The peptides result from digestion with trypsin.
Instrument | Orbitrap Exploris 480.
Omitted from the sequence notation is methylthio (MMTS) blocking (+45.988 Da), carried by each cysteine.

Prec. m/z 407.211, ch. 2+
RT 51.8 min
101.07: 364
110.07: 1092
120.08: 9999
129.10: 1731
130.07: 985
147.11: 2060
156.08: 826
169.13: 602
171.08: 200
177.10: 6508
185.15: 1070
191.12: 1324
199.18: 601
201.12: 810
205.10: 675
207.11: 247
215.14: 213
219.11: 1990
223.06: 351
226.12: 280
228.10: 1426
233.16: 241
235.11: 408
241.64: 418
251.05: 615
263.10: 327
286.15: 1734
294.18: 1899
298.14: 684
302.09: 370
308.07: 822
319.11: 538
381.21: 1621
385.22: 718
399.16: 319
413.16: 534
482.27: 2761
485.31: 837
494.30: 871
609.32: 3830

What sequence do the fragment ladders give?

Precursor: m/z 407.211; charge: 2+; neutral mass: 812.407 Da.

We read the y series from the C-terminus, starting from water plus a proton (19.018):
y1 147.11: +128.09 = K
y2 294.18: +147.07 = F
y3 381.21: +87.03 = S
y4 494.30: +113.09 = L/I
y5 609.32: +115.02 = D
Interval from the last y ion to the full peptide (MH+): 204.09 = perhaps F + G (order unknown)

The steps fix <gap 204.09>DLSFK, where a mass stands for residues that they leave open. I and L are not distinguished.

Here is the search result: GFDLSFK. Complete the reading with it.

- GF: calculated 204.090, observed 204.09
Calculated mass 812.407 Da; observed 812.407 Da.

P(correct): 99%
Ion assignments: imm(F) (120.08), y(1) (147.11), a(2) (177.10), int(LS) (201.12), b(2) (205.10), int(SF-CO) (207.11), int(SF) (235.11), int(FD) (263.10), y(2) (294.18), y(3) (381.21), y(4) (494.30), y(5) (609.32)